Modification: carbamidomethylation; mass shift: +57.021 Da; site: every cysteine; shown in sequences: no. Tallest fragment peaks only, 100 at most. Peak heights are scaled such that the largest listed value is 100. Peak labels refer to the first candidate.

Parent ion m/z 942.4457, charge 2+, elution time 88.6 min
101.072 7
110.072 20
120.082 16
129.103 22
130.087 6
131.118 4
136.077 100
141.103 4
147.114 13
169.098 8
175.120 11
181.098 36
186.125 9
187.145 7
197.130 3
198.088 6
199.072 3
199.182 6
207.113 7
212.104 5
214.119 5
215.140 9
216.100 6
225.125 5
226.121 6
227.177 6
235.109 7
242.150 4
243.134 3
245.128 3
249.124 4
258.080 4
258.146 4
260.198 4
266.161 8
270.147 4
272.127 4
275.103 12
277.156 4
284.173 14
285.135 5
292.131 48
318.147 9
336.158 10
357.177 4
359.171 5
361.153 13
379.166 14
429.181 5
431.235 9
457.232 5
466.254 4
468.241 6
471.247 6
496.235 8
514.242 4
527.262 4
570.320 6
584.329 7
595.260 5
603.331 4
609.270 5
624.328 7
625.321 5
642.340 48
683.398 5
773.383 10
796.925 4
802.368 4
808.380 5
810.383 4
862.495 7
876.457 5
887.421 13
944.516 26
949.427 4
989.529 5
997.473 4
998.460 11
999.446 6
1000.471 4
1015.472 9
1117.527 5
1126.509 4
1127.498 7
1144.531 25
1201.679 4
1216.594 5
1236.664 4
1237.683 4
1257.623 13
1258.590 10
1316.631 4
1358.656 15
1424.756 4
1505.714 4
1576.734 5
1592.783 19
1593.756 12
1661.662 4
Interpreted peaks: 147.114 is y1, 284.173 is y2, 431.235 is y3, 642.340 is y5, 773.383 is y6, 887.421 is y7, 1015.472 is y8, 1144.531 is y9, 1257.623 is y10, 1358.656 is y11, 1505.714 is y12, 1592.783 is y13, 292.131 is b2, 379.166 is b3, 997.473 is b8, 129.103 is y1-H2O, 130.087 is y1-NH3, 266.161 is y2-H2O, 625.321 is y5-NH3, 998.460 is y8-NH3, 1126.509 is y9-H2O, 1127.498 is y9-NH3, 275.103 is b2-NH3, 361.153 is b3-H2O, 609.270 is b5-H2O, 187.145 is internal TI-CO, 197.130 is internal TI-H2O, 198.088 is internal QS-H2O, 207.113 is internal SF-CO, 212.104 is internal PN, 215.140 is internal TI, 216.100 is internal QS, 225.125 is internal IE-H2O, 235.109 is internal SF, 243.134 is internal IE, 249.124 is internal FT, 285.135 is internal FH, 318.147 is internal SFT-H2O, 336.158 is internal SFT, 359.171 is internal PNF, 496.235 is internal PNFH, 101.072 is immonium Q, 110.072 is immonium H, 120.082 is immonium F, 136.077 is immonium Y
Top candidate: YQSFTIEQNMPNFHK
Chance of being right: 99%
Formula: C85H122N22O25S
Calculated monoisotopic mass: 1882.8672 Da
Precursor error: +5.1 ppm
Backbone bonds with an ion: 12 of 14
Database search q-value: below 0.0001
Neutral mass: 1882.877 Da
Residues whose order the peaks leave open: Y1-Q2, P11-N12

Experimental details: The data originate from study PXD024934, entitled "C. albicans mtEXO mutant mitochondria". The sample derives from Candida albicans. Experimental condition: material: isolated mitochondria; extract: FASP trypsin digest. Proteins were cut into peptides with trypsin. Instrument: LTQ Orbitrap Elite, HCD.